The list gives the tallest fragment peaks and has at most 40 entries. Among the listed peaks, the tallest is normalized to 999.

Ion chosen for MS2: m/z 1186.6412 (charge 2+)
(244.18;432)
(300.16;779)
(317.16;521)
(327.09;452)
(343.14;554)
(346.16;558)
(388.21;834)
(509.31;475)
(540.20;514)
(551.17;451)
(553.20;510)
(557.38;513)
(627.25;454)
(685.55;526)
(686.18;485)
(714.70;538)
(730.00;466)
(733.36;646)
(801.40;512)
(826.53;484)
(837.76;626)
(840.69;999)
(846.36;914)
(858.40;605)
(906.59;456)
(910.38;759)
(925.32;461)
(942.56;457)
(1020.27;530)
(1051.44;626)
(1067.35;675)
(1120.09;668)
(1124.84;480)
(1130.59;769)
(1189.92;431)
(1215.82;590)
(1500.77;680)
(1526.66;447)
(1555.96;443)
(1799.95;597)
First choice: KAMLEDIAVLTGGQVITEDAGLK - 0.90
Molecular formula: C103H178N26O35S | Calculated monoisotopic mass: 2371.2669 Da | Bond coverage: 8 of 22 | Protein: Chaperonin GroEL 2 (groEL2, Q10WQ4) | Protein positions: 285-307 | Protein's organism: Trichodesmium erythraeum | Measured neutral mass: 2371.268 Da | Residues whose order the peaks leave open: K1-E5, D6-I7, V9-G12, G13-V15, T17-D19, G21-K23
Identified fragments:
(244.18;432) unassigned
(300.16;779) unassigned
(317.16;521) y3
(327.09;452) unassigned
(343.14;554) unassigned
(346.16;558) unassigned
(388.21;834) y4
(509.31;475) unassigned
(540.20;514) unassigned
(551.17;451) unassigned
(553.20;510) unassigned
(557.38;513) unassigned
(627.25;454) unassigned
(685.55;526) unassigned
(686.18;485) unassigned
(714.70;538) unassigned
(730.00;466) unassigned
(733.36;646) y7
(801.40;512) b7
(826.53;484) unassigned
(837.76;626) unassigned
(840.69;999) unassigned
(846.36;914) y8
(858.40;605) unassigned
(906.59;456) unassigned
(910.38;759) unassigned
(925.32;461) unassigned
(942.56;457) unassigned
(1020.27;530) unassigned
(1051.44;626) unassigned
(1067.35;675) unassigned
(1120.09;668) unassigned
(1124.84;480) unassigned
(1130.59;769) y11
(1189.92;431) unassigned
(1215.82;590) unassigned
(1500.77;680) y15
(1526.66;447) b15
(1555.96;443) unassigned
(1799.95;597) y18

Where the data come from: The sample material stems from Trichodesmium erythraeum IMS101. Recorded for this sample: strain: IMS101. Proteins were cut into peptides with trypsin. Mass spectrometer: Orbitrap Fusion. Expect fragment mass errors of up to 0.5 m/z.